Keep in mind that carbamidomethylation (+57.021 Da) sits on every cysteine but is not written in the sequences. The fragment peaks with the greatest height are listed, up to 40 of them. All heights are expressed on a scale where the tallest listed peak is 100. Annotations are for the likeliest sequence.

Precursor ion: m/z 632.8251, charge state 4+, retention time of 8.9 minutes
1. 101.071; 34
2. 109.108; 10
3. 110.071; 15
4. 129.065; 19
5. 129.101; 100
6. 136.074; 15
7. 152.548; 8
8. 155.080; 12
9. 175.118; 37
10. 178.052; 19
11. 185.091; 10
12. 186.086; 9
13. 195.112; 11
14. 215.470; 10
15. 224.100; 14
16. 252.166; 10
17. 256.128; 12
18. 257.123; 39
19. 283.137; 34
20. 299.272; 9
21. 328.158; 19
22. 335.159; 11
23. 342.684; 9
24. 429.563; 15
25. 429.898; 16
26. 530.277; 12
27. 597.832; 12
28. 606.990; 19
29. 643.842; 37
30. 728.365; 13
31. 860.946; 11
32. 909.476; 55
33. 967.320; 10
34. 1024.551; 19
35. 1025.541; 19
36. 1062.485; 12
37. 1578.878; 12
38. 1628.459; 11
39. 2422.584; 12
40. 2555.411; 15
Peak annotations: 175.118 -> y1 +R, 728.365 -> y8, 1024.551 -> y11 +PAK, 860.946 -> y18++, 909.476 -> y19++ +P, 129.065 -> b2 +AG, 257.123 -> b3 +Q, 328.158 -> b4 +A, 101.071 -> a2, 256.128 -> internal PSA, 283.137 -> internal PGQ
Candidate sequences: {"AGQAAGPSAPGQQSPAKPAKGSTGPGPR": "90%"}
Elemental formula: C106H174N36O36
Precursor mass error: -7.1 ppm
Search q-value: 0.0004
Species: Streptomyces coelicolor
Residues the ladder does not order: A1-G2, A5-A9, G11-K17, P18-K20, G21-P27

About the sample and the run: Source species: Streptomyces coelicolor A3(2). Sample details: strain: A3(2); material: 70S ribosome fraction; genotype: wblC deletion mutant; treatment: tetracycline; dose: 0.25 µg/ml; time: 2 h. Protein digestion was performed with trypsin. Instrument: Q Exactive; fragmentation: HCD.